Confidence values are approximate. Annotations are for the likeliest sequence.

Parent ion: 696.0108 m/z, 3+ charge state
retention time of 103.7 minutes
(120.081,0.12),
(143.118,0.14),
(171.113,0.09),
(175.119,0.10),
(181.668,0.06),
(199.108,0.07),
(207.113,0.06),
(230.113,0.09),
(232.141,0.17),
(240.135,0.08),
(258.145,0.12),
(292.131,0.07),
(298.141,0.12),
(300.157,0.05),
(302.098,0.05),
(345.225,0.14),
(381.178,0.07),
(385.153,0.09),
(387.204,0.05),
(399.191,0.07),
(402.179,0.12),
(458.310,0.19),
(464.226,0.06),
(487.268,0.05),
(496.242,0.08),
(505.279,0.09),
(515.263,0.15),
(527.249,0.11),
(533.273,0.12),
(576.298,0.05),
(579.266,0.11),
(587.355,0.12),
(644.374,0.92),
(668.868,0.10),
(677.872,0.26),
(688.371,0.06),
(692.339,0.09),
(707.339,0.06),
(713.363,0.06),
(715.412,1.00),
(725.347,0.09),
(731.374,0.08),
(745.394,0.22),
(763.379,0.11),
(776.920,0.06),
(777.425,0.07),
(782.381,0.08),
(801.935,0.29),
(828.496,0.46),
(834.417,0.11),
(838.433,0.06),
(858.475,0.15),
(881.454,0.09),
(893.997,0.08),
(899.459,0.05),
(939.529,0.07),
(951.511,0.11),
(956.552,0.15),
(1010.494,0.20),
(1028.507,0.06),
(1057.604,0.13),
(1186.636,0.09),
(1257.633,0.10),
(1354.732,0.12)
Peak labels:
m/z 175.119: y1
m/z 464.226: y3
m/z 692.339: y5
m/z 745.394: b14-H2O^2+
m/z 763.379: y6
m/z 782.381: b7
m/z 834.417: y7
m/z 881.454: b8
m/z 1010.494: b9
Potential peptides:
- ERPNADVVEIEAAIDAW(diox)R [0.40]
Precursor neutral mass: 2085.011 Da

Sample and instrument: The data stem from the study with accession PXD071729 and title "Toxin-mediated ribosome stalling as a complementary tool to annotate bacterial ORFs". Sampled organism(s): Mycobacterium tuberculosis H37Rv. Protein cleavage by trypsin. The mass spectrometer was Orbitrap Eclipse.